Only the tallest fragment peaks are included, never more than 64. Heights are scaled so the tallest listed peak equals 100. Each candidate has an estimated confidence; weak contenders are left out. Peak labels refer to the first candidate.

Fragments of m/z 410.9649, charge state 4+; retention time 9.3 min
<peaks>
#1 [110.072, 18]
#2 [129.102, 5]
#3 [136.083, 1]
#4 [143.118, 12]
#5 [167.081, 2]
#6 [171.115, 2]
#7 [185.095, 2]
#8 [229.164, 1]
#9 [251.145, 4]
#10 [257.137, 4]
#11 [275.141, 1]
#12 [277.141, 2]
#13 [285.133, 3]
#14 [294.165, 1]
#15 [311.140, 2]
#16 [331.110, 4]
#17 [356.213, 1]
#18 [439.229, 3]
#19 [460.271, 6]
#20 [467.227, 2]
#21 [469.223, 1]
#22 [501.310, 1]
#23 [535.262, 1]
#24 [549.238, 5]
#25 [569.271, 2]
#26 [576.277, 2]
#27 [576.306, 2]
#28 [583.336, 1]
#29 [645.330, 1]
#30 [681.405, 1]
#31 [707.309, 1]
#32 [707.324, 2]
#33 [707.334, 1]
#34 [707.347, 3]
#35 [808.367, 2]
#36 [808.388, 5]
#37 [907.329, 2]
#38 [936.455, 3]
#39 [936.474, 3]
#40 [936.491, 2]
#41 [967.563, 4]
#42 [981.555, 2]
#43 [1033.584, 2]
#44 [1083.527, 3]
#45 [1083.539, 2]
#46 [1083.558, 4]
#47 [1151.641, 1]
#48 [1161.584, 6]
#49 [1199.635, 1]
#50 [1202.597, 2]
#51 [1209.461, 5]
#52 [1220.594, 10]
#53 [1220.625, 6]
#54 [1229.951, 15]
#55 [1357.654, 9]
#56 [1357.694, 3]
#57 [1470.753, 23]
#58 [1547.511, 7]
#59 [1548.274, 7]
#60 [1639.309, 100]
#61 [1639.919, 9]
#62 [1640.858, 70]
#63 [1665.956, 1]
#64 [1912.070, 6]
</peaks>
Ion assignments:
- 110.072: immonium H
- 143.118: a2
- 171.115: b2
- 439.229: y3
- 576.277: y4
- 707.334: y5
- 808.367: y6
- 936.474: y7
- 1083.539: y8
- 1202.597: b10
- 1220.594: y9
- 1357.654: y10
- 1470.753: y11
- 1640.858: p
Top hit: GIIHHFKTMHRYT
ID confidence: 99%
Molecular formula: C75H113N23O17S; Monoisotopic mass: 1639.8406 Da; Error: -6.1 ppm; Bond coverage: 9 of 12; Protein match: Tumor necrosis factor alpha-induced protein 3 (TNFAIP3, P21580); Position in protein: 35-47; Measured neutral mass: 1639.830 Da; Order not fixed by the main ion series: G1-I2, R11-T13

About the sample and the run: Sample origin: Homo sapiens. Recorded for this sample: run type: fraction series; strain: IHW09060; material: HLA-homozygous B lymphoblastoid cells; medium: RPMI with 15% fetal bovine serum and sodium pyruvate; extract: HLA-DQ-bound peptides (SPVL3 antibody affinity eluate); fraction: RP-HPLC fraction 18. Take into account that no protease digestion was applied to these peptides. The data come from TripleTOF 5600.